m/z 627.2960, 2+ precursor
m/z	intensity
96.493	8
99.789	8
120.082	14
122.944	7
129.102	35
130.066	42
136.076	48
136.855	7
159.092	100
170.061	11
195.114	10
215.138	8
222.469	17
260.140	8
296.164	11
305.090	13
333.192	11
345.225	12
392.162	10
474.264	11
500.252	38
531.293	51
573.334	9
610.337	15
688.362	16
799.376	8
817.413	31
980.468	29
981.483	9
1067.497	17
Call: WSYEDVE[+57.0215]IR
Confidence in the match: less likely, 35%
Competing matches: nothing close
Neutral mass: 1252.577 Da
Interpreted peaks: immonium Y = 136.076, immonium W = 159.092, y_3 = 474.264, y_4 = 573.334, y_5 = 688.362, y_6 = 817.413, y_7 = 980.468, y_8 = 1067.497

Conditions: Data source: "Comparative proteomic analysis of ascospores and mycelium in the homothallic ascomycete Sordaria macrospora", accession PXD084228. The sample was taken from Sordaria macrospora. Cleavage enzyme: trypsin. Precursors were fragmented using HCD; instrument: Q Exactive HF.